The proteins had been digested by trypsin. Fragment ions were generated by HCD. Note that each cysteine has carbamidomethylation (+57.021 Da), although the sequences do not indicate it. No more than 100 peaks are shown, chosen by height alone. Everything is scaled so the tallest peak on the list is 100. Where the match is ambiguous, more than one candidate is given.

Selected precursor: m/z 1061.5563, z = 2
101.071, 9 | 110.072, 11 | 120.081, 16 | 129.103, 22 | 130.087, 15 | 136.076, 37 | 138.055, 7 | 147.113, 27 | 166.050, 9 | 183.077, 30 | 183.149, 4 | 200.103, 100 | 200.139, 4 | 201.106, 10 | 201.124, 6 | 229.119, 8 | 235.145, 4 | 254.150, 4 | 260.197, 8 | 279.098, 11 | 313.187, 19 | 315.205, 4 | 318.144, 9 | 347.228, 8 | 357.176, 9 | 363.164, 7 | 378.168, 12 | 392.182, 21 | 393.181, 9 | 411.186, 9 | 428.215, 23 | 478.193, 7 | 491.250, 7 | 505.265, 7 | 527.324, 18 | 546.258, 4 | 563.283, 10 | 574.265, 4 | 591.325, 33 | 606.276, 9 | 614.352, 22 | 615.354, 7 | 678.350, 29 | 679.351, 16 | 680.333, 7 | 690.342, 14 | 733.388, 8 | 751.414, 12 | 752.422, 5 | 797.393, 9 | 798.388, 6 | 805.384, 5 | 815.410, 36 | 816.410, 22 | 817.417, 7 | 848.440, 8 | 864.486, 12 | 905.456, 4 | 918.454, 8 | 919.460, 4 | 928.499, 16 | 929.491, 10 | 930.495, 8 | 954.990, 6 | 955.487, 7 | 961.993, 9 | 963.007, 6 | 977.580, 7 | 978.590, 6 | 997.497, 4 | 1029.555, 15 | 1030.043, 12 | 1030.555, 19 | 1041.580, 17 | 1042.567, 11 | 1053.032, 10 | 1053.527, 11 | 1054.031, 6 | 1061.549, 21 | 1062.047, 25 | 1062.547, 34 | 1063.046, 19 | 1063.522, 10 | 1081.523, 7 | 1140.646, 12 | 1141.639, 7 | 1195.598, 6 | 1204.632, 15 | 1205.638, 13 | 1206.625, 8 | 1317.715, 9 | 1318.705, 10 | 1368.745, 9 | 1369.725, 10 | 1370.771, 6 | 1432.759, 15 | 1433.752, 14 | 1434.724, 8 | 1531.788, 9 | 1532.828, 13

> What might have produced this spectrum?
1) AQLDYVDLYLIHSPM(ox)SLK 99%

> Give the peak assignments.
m/z 101.07: immonium Q
m/z 110.07: immonium H
m/z 129.10: y1-H2O
m/z 130.09: y1-NH3
m/z 136.08: immonium Y
m/z 147.11: y1
m/z 183.08: b2-NH3
m/z 200.10: b2
m/z 201.11: b2+i
m/z 201.12: int. SL
m/z 229.12: int. LD
m/z 260.20: y2
m/z 279.10: int. DY
m/z 313.19: b3
m/z 347.23: y3
m/z 357.18: int. QLD
m/z 378.17: int. DYV
m/z 392.18: int. LDY
m/z 393.18: int. LDY+i
m/z 411.19: b4-NH3
m/z 428.22: b4
m/z 491.25: int. LDYV
m/z 505.27: int. DLYL
m/z 591.33: y5
m/z 614.35: y6-CH4SO
m/z 615.35: y6-CH4SO+i
m/z 678.35: y6
m/z 679.35: y6+i
m/z 690.34: b6
m/z 751.41: y7-CH4SO
m/z 752.42: y7-CH4SO+i
m/z 797.39: y7-H2O
m/z 805.38: b7
m/z 815.41: y7
m/z 816.41: y7+i
m/z 817.42: y7+2i
m/z 905.46: y15^2
m/z 918.45: b8
m/z 919.46: b8+i
m/z 928.50: y8
m/z 961.99: y16^2
m/z 977.58: y9-CH4SO
m/z 978.59: y9-CH4SO+i
m/z 1029.56: precursor-CH4SO^2
m/z 1041.58: y9
m/z 1053.03: precursor-NH3^2
m/z 1053.53: a9
m/z 1061.55: precursor^2
m/z 1062.05: precursor^2+i
m/z 1062.55: precursor^2+2i
m/z 1063.05: precursor^2+3i
m/z 1063.52: b9-H2O
m/z 1081.52: b9
m/z 1140.65: y10-CH4SO
m/z 1204.63: y10
m/z 1205.64: y10+i
m/z 1317.72: y11
m/z 1432.76: y12
m/z 1433.75: y12+i
m/z 1531.79: b13

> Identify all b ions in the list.
b2, b3, b4, b6, b7, b8, b9 and b13.

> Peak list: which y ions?
y1, y2, y3, y5, y6, y7, y8, y9, y10, y11, y12, y15 and y16.

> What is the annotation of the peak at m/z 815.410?
m/z 815.410 is y7: the last 7 residues (HSPMSLK), charge 1+.

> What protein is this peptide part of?
Aldo-keto reductase family 1 member C3 (AKR1C3, P42330), residues 106 to 123.